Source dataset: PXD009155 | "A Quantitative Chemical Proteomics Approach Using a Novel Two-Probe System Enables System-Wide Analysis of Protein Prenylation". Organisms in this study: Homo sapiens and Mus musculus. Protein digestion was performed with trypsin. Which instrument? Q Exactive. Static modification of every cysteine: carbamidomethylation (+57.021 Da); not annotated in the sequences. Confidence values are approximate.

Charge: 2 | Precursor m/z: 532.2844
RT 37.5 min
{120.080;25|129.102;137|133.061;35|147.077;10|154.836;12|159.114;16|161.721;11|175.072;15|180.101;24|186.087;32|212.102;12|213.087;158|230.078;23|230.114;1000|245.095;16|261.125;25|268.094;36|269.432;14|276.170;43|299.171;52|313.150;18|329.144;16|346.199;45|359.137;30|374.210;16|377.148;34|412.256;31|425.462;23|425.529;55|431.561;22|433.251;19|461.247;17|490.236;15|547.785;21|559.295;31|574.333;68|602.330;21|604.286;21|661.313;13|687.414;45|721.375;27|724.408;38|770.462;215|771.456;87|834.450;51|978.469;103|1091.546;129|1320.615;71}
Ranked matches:
  FKGQILM[+15.9949]PN | secure
Mods: oxidation on M7
Formula: C48H78N12O13S
Theoretical neutral mass: 1062.5532 Da
Peptide ends: one end was not made by the enzyme
Peak identities: F immonium = 120.08 | y1 = 133.06 | GQ internal = 186.09 | y2-H2O = 212.10 | y2-NH3 = 213.09 | y2 = 230.11 | M[+15.9949]P internal = 245.10 | LM[+15.9949] internal = 261.13 | b2 = 276.17 | GQI internal = 299.17 | y3-CH4SO = 313.15 | y3-H2O = 359.14 | ILM[+15.9949] internal = 374.21 | y3 = 377.15 | GQIL internal = 412.26 | b4 = 461.25 | y4 = 490.24 | b5 = 574.33 | b6 = 687.41 | b7 = 834.45